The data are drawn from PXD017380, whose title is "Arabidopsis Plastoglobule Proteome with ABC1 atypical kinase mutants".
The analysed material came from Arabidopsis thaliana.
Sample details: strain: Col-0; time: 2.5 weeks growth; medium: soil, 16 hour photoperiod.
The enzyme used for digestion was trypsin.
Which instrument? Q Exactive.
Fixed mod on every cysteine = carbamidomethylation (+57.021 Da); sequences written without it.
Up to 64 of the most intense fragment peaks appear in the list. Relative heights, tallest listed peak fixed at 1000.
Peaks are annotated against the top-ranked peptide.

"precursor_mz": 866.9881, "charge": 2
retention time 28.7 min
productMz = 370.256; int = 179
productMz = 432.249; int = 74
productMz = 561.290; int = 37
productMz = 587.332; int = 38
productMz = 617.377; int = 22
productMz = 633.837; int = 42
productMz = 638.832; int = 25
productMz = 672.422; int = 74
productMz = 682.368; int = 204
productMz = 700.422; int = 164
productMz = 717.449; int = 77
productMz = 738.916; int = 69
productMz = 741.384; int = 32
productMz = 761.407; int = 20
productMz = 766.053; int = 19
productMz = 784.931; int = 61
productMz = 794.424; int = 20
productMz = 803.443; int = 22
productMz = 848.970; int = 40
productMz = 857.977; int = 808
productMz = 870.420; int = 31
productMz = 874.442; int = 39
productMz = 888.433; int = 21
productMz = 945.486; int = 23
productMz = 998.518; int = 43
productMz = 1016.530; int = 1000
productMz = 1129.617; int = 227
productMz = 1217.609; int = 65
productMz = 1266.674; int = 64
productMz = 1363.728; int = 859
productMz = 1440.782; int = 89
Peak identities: 432.25: y4, 561.29: y5, 761.41: y7, 1016.53: y10, 1129.62: y11, 1266.67: y12, 633.84: y12++, 1363.73: y13, 682.37: y13++, 738.92: y14++, 717.45: b6, 998.52: y10-H2O, 587.33: b5-NH3, 700.42: b6-NH3, 1440.78: b14-NH3, 784.93: b15-H2O++, 857.98: prec-H2O++
First choice: QKLPHLPGTSIEGVEK [0.99]
Modifications: none; Error: +5.6 ppm; Explained intensity: 86%; Bonds covered: 8 of 15; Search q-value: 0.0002; Neutral mass: 1731.962 Da; Order not fixed by the main ion series: Q1-K2, P7-T9, S10-I11, G13-K16